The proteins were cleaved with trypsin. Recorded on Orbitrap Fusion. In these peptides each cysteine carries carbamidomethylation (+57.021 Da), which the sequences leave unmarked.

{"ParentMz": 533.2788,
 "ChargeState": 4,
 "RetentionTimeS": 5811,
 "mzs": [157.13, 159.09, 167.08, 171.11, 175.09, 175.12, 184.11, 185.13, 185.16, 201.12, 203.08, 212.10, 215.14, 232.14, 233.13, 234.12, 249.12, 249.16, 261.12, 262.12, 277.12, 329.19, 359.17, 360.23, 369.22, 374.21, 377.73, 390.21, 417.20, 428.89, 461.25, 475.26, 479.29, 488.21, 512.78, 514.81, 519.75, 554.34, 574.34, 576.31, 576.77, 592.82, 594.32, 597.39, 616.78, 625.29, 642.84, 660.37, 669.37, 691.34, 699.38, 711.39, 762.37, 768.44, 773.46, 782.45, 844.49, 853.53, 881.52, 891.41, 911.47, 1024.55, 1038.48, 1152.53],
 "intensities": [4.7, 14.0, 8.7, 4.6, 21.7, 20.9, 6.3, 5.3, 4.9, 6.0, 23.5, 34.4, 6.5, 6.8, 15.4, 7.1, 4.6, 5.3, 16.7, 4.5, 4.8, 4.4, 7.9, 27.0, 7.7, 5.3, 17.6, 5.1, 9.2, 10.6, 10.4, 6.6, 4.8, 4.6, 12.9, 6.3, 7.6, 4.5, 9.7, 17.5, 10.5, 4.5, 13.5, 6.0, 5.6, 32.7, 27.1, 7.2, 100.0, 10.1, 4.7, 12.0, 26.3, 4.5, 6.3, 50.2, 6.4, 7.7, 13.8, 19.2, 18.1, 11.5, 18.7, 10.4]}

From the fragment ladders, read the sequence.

For precursor m/z 533.2788 and charge 4+: neutral mass 2129.086 Da.

y series (read from the C-terminus; start 19.018, water plus a proton):
y1 175.12: +156.10 = R
y2 232.14: +57.02 = G
y3 360.23: +128.09 = K
y4 475.26: +115.03 = D
y5 576.31: +101.05 = T
y6 691.34: +115.03 = D
y7 762.37: +71.03 = A
y8 891.41: +129.04 = E
y9 1038.48: +147.07 = F
y10 1152.53: +114.05 = N
Gap from the last y ion to MH+: 977.56 = residues not identified by this step

Here is the b series, read from the N-terminus and starting from a proton (1.007):
b2 171.11: +170.10 = a gap that may be A + V, or G + L/I (this step gives no order)
b ion 554.34: +383.23 = residues not identified by this step
b ion 669.37: +115.03 = D
b ion 782.45: +113.08 = L/I
b ion 881.52: +99.07 = V

Given the precursor mass, the b ion at 881.52 and the y ion at 1152.53 break bonds that are 97.05 apart: P

What the steps support is (170.10 Da)(383.23 Da)DLVPNFEADTDKGR; they leave the rest open. Leu and Ile weigh the same, so both are written L.

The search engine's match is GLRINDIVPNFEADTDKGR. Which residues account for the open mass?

Gap 170.10 -> GL (170.106)
Gap 383.23 -> RIN (383.228)
Its calculated mass is 2129.087 Da, and the precursor gives 2129.086.

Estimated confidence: firm
Annotation: y4+++ = 159.09, b2 = 171.11, y1 = 175.12, internal PN-CO = 184.11, internal PN = 212.10, y2 = 232.14, internal NF-CO = 234.12, internal FE-CO = 249.12, internal NF = 262.12, internal FE = 277.12, internal PNF = 359.17, y3 = 360.23, y11+++ = 417.20, y4 = 475.26, internal PNFE = 488.21, y9++ = 519.75, b5 = 554.34, y5 = 576.31, y10++ = 576.77, y11-NH3++ = 616.78, y11++ = 625.29, b6 = 669.37, y6 = 691.34, y7 = 762.37, b7 = 782.45, a8 = 853.53, b8 = 881.52, y8 = 891.41, y9 = 1038.48, y10 = 1152.53